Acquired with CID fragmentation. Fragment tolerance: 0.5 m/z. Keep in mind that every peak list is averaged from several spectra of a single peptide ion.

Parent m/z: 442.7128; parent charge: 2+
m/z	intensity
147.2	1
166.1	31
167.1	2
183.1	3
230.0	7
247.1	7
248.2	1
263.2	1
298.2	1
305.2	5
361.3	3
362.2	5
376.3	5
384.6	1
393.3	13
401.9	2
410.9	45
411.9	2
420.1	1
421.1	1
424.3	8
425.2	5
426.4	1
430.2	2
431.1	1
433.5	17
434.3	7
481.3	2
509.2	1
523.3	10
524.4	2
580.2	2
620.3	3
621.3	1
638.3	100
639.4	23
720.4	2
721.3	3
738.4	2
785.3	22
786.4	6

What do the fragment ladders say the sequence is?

Neutral mass 883.411 Da (precursor m/z 442.7128, 2+).

The y ions, taken from the C-terminus, build up from water plus a proton (19.018):
y? 305.2: +286.2 = residues not identified by this step
y? 376.3: +71.1 = A
y? 523.3: +147.0 = F
y? 638.3: +115.0 = D
y? 785.3: +147.0 = tentatively F, or M(+15.99)
Final y -> MH+: 99.1 = V

b-ion series, N-terminus onward, starting at 1.007 (a proton):
b2 247.1: +246.1 = a gap that could be D + M, or F + V, or M(+15.99) + V
b3 362.2: +115.1 = D
b4 509.2: +147.0 = F

Together the steps give V[gap 147.0]DFA[gap 286.2], with each open stretch written as its mass.

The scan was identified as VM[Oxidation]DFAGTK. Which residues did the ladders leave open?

The gap of 147.0 is M[Oxidation], calculated 147.035.
The gap of 286.2 is GTK, calculated 286.164.
Peptide mass: 883.411 Da (calculated).

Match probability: 99%
Identified fragments:
m/z 305.2: y3
m/z 376.3: y4
m/z 523.3: y5
m/z 638.3: y6
m/z 785.3: y7
m/z 393.3: y7^2+
m/z 247.1: b2
m/z 362.2: b3
m/z 509.2: b4
m/z 620.3: y6-H2O
m/z 721.3: b7-NH3
m/z 433.5: parent-H2O^2+
m/z 524.4: y5 M+1
m/z 639.4: y6 M+1
m/z 786.4: y7 M+1